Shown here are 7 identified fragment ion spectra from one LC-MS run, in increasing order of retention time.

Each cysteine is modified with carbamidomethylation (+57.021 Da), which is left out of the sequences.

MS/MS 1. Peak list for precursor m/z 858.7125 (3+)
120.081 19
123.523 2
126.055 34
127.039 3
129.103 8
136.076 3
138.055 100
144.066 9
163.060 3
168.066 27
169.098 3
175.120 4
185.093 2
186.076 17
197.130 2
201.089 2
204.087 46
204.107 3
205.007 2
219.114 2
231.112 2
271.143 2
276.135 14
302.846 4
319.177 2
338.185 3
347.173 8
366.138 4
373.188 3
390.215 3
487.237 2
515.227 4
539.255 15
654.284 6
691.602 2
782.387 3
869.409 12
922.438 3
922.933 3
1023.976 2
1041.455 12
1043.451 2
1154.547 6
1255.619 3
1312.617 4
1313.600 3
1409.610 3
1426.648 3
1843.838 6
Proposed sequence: GAFAAN(HexNAc2Hex2)GTLGDSKDSNYR (90%)
Calculated mass: 2573.1140 Da; Error: +0.6 ppm
Peaks accounted for: {"120.081": "imm. F", "136.076": "imm. Y", "138.055": "oxonium HexNAc fragment", "144.066": "oxonium HexNAc fragment", "168.066": "oxonium HexNAc-2H2O", "175.120": "y1", "186.076": "oxonium HexNAc-H2O", "204.087": "oxonium HexNAc", "219.114": "AF internal", "276.135": "b3", "319.177": "a4", "338.185": "y2", "347.173": "b4", "366.138": "oxonium HexHexNAc", "515.227": "b6-NH3", "539.255": "y4", "654.284": "y5", "782.387": "y6", "869.409": "y7", "922.438": "Y0++", "922.933": "Y0++ isotope", "1023.976": "Y1++", "1041.455": "y9", "1154.547": "y10", "1312.617": "y12", "1409.610": "y13-NH3", "1426.648": "y13", "1843.838": "Y0"}

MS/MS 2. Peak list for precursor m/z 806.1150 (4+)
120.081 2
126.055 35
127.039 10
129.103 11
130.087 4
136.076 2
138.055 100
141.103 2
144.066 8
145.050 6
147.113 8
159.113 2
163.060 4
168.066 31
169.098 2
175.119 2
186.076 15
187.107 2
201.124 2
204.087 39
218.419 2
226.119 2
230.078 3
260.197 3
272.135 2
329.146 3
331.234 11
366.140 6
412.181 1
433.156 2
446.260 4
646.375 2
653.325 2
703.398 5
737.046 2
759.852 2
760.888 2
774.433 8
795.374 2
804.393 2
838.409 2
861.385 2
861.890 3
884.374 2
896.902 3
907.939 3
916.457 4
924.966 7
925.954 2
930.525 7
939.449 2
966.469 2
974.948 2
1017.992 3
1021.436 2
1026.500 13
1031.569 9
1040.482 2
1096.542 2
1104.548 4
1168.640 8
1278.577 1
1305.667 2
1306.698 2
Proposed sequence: RDN(HexNAc2Hex5)VTNHHTGVAGSLDAIK (90%)
Calculated mass: 3220.4366 Da; Error: -1.8 ppm
Peaks accounted for: {"129.103": "y1-H2O", "130.087": "y1-NH3", "138.055": "oxonium HexNAc fragment", "144.066": "oxonium HexNAc fragment", "147.113": "y1", "168.066": "oxonium HexNAc-2H2O", "186.076": "oxonium HexNAc-H2O", "201.124": "VT internal", "204.087": "oxonium HexNAc", "230.078": "DN internal", "260.197": "y2", "272.135": "b2", "329.146": "DNV internal", "331.234": "y3", "366.140": "oxonium HexHexNAc", "446.260": "y4", "646.375": "y6", "703.398": "y7", "760.888": "y15++", "774.433": "y8", "804.393": "Y2+++", "916.457": "y18-NH3++", "924.966": "y18++", "930.525": "y10", "1031.569": "y11", "1104.548": "Y1++", "1168.640": "y12"}

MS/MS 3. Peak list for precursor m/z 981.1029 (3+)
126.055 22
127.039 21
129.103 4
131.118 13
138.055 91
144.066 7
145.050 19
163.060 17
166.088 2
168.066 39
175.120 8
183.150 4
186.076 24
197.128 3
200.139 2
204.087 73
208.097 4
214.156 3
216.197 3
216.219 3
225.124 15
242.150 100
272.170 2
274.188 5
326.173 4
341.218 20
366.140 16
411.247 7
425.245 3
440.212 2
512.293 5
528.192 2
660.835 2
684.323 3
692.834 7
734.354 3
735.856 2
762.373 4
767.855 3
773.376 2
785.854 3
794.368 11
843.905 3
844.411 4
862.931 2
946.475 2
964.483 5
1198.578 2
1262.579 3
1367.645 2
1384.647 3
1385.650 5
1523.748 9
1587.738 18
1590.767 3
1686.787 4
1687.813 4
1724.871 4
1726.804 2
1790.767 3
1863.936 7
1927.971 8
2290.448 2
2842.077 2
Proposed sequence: IQVPLDNTAN(HexNAc2Hex5)M(ox)THVR (90%)
Calculated mass: 2940.2904 Da; Error: -1.2 ppm
Peaks accounted for: {"138.055": "oxonium HexNAc fragment", "144.066": "oxonium HexNAc fragment", "168.066": "oxonium HexNAc-2H2O", "175.120": "y1", "186.076": "oxonium HexNAc-H2O", "197.128": "VP internal", "204.087": "oxonium HexNAc", "214.156": "a2", "225.124": "b2-NH3", "242.150": "b2", "274.188": "y2", "326.173": "PLD internal", "341.218": "b3", "366.140": "oxonium HexHexNAc", "411.247": "y3", "440.212": "PLDN internal", "512.293": "y4", "528.192": "oxonium Hex2HexNAc", "660.835": "y12-CH4SO++", "684.323": "y12-NH3++", "692.834": "y12++", "773.376": "y6", "844.411": "y7", "964.483": "Y1++", "1367.645": "y12-NH3", "1724.871": "Y0", "1927.971": "Y1"}

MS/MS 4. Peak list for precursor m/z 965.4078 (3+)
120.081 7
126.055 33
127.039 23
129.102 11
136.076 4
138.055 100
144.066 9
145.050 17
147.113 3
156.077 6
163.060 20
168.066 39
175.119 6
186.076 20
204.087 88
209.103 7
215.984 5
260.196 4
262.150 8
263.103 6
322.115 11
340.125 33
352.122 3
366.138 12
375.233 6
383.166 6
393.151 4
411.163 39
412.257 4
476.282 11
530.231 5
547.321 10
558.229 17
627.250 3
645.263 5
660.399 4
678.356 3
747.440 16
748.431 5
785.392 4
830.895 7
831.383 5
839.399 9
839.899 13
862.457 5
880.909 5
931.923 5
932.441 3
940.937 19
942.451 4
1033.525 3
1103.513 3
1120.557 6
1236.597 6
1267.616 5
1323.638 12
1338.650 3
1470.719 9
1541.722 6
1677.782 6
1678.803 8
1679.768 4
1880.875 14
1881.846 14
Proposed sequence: SDHAFSGN(HexNAc2Hex5)DSLATLSR (90%)
Calculated mass: 2893.1983 Da; Error: +1.1 ppm
Peaks accounted for: {"120.081": "imm. F", "138.055": "oxonium HexNAc fragment", "144.066": "oxonium HexNAc fragment", "168.066": "oxonium HexNAc-2H2O", "175.119": "y1", "186.076": "oxonium HexNAc-H2O", "204.087": "oxonium HexNAc", "209.103": "HA internal", "262.150": "y2", "322.115": "b3-H2O", "340.125": "b3", "366.138": "oxonium HexHexNAc", "375.233": "y3", "383.166": "a4", "393.151": "b4-H2O", "411.163": "b4", "476.282": "y4", "530.231": "a5", "547.321": "y5", "558.229": "b5", "627.250": "b6-H2O", "645.263": "b6", "660.399": "y6", "747.440": "y7", "839.399": "Y0++", "839.899": "Y0++ isotope", "862.457": "y8", "940.937": "Y1++", "1033.525": "y10", "1103.513": "y11-NH3", "1120.557": "y11", "1267.616": "y12", "1338.650": "y13", "1677.782": "Y0", "1880.875": "Y1"}

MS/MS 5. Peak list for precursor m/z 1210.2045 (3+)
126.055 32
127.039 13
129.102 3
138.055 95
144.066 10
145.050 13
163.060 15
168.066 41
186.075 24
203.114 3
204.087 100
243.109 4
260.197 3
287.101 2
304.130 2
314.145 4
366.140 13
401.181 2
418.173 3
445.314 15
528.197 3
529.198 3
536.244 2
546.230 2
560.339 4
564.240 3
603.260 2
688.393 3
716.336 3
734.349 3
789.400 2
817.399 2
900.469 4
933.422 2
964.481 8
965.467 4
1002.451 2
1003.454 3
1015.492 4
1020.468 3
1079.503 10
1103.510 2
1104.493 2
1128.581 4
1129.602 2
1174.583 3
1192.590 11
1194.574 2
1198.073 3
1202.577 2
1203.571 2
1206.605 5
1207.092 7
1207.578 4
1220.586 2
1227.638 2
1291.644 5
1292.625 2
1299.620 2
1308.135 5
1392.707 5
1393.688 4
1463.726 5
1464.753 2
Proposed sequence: AGGQSYGLTN(HexNAc2Hex5)ATVIDM(ox)EQDGKIK (90%)
Calculated mass: 3627.5867 Da; Error: +1.4 ppm
Peaks accounted for: {"129.102": "y1-H2O", "138.055": "oxonium HexNAc fragment", "144.066": "oxonium HexNAc fragment", "168.066": "oxonium HexNAc-2H2O", "186.075": "oxonium HexNAc-H2O", "204.087": "oxonium HexNAc", "243.109": "GGQ internal", "260.197": "y2", "314.145": "b4", "366.140": "oxonium HexHexNAc", "401.181": "b5", "445.314": "y4", "528.197": "oxonium Hex2HexNAc", "536.244": "a6", "546.230": "b6-H2O", "560.339": "y5", "564.240": "b6", "603.260": "b7-H2O", "688.393": "y6", "716.336": "b8-H2O", "734.349": "b8", "789.400": "y14++", "817.399": "b9-H2O", "964.481": "y8", "1002.451": "b11-H2O", "1003.454": "b11-NH3", "1020.468": "b11", "1079.503": "y9", "1103.510": "b12-H2O", "1104.493": "b12-NH3", "1174.583": "y10-H2O", "1192.590": "y10", "1202.577": "b13-H2O", "1203.571": "b13-NH3", "1206.605": "Y0++", "1220.586": "b13", "1291.644": "y11", "1308.135": "Y1++", "1392.707": "y12", "1463.726": "y13"}

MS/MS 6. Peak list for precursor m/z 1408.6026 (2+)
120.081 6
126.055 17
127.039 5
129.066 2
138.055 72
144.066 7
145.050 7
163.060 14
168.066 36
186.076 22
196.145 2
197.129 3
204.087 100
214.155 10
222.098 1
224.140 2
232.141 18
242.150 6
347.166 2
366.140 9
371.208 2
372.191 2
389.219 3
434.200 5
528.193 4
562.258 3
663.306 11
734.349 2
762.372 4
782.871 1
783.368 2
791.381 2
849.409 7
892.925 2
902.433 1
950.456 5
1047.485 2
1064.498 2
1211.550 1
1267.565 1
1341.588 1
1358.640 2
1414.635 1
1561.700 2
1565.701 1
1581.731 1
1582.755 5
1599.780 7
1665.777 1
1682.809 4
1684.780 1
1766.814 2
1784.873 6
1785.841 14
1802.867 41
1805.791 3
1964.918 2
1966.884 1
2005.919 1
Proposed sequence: QIFFN(HexNAc2Hex5)TSVTQSDGR (90%)
Calculated mass: 2815.1918 Da; Error: -0.4 ppm
Peaks accounted for: {"120.081": "imm. F", "138.055": "oxonium HexNAc fragment", "144.066": "oxonium HexNAc fragment", "168.066": "oxonium HexNAc-2H2O", "186.076": "oxonium HexNAc-H2O", "204.087": "oxonium HexNAc", "214.155": "a2", "224.140": "b2-H2O", "232.141": "y2", "242.150": "b2", "347.166": "y3", "366.140": "oxonium HexHexNAc", "371.208": "b3-H2O", "372.191": "b3-NH3", "389.219": "b3", "434.200": "y4", "528.193": "oxonium Hex2HexNAc", "562.258": "y5", "663.306": "y6", "734.349": "b6-NH3", "762.372": "y7", "849.409": "y8", "950.456": "y9", "1064.498": "y10", "1358.640": "y12", "1599.780": "Y0", "1802.867": "Y1"}

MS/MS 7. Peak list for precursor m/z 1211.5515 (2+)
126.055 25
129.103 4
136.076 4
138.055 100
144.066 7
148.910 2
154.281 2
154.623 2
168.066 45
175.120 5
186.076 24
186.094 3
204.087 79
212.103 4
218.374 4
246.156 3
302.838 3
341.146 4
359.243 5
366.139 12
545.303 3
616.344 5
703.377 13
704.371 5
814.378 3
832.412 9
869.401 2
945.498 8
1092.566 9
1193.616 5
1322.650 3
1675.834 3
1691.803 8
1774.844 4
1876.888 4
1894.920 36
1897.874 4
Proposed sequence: ASPN(HexNAc2Hex2)ETFLESAGEIAR (90%)
Calculated mass: 2421.0806 Da; Error: +3.2 ppm
Peaks accounted for: {"138.055": "oxonium HexNAc fragment", "144.066": "oxonium HexNAc fragment", "168.066": "oxonium HexNAc-2H2O", "175.120": "y1", "186.076": "oxonium HexNAc-H2O", "204.087": "oxonium HexNAc", "212.103": "PN internal", "246.156": "y2", "341.146": "PNE internal", "359.243": "y3", "366.139": "oxonium HexHexNAc", "545.303": "y5", "616.344": "y6", "703.377": "y7", "832.412": "y8", "945.498": "y9", "1092.566": "y10", "1193.616": "y11", "1322.650": "y12", "1691.803": "Y0", "1894.920": "Y1"}

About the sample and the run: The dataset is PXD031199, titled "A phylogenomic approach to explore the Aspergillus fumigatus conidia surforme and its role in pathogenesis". The sample: material: conidial surface peptides (trypsin shaving); medium: potato dextrose agar. The digestion used trypsin. Instrument used: Q Exactive HF.